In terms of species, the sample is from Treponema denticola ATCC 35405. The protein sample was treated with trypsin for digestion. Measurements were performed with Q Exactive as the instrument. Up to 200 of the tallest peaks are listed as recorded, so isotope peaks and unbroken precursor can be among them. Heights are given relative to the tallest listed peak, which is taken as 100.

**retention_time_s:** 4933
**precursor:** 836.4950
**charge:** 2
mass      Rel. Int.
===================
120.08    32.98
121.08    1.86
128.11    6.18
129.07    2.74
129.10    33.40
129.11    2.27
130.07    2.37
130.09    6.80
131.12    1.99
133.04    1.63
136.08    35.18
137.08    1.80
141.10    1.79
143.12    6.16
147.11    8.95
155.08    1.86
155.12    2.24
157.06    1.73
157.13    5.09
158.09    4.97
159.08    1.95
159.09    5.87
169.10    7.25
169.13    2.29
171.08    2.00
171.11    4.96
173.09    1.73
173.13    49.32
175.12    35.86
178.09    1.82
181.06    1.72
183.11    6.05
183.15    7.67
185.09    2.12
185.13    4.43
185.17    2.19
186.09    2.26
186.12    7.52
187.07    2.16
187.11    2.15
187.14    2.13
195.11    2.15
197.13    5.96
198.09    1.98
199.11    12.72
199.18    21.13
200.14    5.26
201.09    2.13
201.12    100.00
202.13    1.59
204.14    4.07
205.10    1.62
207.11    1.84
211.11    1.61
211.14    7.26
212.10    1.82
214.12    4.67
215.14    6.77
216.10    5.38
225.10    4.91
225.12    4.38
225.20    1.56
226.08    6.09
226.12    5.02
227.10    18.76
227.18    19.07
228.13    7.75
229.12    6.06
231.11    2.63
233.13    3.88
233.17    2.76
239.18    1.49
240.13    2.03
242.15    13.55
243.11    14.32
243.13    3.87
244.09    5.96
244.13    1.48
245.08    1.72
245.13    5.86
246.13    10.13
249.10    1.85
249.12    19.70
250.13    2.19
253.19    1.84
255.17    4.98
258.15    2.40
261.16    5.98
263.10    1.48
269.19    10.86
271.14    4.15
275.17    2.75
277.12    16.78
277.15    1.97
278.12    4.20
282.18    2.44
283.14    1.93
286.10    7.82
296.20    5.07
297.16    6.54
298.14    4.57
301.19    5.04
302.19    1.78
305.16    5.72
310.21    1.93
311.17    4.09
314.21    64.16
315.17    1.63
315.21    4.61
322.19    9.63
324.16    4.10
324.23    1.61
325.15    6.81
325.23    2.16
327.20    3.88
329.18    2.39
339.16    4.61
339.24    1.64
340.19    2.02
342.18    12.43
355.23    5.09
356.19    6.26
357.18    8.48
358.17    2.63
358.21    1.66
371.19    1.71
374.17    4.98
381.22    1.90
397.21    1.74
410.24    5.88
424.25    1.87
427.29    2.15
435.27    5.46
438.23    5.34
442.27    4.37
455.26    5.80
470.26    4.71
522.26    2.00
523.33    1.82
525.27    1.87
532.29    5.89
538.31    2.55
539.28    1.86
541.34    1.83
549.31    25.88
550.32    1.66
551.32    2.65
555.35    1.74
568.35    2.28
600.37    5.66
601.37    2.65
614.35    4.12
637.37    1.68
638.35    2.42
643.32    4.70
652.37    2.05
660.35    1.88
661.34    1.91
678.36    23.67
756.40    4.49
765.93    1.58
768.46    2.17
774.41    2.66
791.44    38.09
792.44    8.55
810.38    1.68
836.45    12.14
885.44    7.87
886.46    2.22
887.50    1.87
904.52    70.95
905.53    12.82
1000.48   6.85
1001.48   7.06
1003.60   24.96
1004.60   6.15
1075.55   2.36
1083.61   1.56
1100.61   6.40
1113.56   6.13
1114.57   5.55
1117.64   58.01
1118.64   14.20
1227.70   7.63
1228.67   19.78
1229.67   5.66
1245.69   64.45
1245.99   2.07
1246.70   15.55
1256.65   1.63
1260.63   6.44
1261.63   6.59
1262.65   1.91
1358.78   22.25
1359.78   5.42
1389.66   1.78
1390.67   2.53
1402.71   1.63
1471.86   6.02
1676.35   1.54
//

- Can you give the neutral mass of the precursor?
  1670.975 Da, i.e. (m/z − 1.00728) × 2.

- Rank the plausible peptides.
  SLLIQNVILENLFR
P(correct): 0.99

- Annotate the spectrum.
  175.12 y1; 322.19 y2; 435.27 y3; 549.31 y4; 678.36 y5; 791.44 y6; 904.52 y7; 1003.60 y8; 1117.64 y9; 1245.69 y10; 1358.78 y11; 1471.86 y12; 201.12 b2; 314.21 b3; 427.29 b4; 555.35 b5; 768.46 b7; 158.09 y1-NH3; 305.16 y2-NH3; 532.29 y4-NH3; 660.35 y5-H2O; 661.34 y5-NH3; 774.41 y6-NH3; 887.50 y7-NH3; 1100.61 y9-NH3; 1228.67 y10-NH3; 614.35 y10-H2O²⁺; 183.11 b2-H2O; 296.20 b3-H2O; 652.37 b6-NH3; 173.13 a2; 186.12 internal-NV-CO; 199.18 internal-LL-CO; 200.14 internal-NL-CO; 214.12 internal-NV; 215.14 internal-LE-CO; 216.10 internal-EN-CO; 225.12 internal-LE-H2O; 226.08 internal-EN-H2O; 227.18 internal-LL; 228.13 internal-NL; 233.17 internal-LF-CO; 242.15 internal-IQ; 243.11 internal-QN; 243.13 internal-LE; 244.09 internal-EN; 261.16 internal-LF; 327.20 internal-NVI; 339.16 internal-LEN-H2O; 342.18 internal-QNV; 355.23 internal-LIQ; 356.19 internal-IQN; 357.18 internal-LEN; 455.26 internal-IQNV; 470.26 internal-ILEN; 120.08 F immonium; 121.08 F immonium isotope; 202.13 b2 isotope; 315.21 b3 isotope; 550.32 y4 isotope; 792.44 y6 isotope; 905.53 y7 isotope; 1004.60 y8 isotope; 1118.64 y9 isotope; 1246.70 y10 isotope; 1359.78 y11 isotope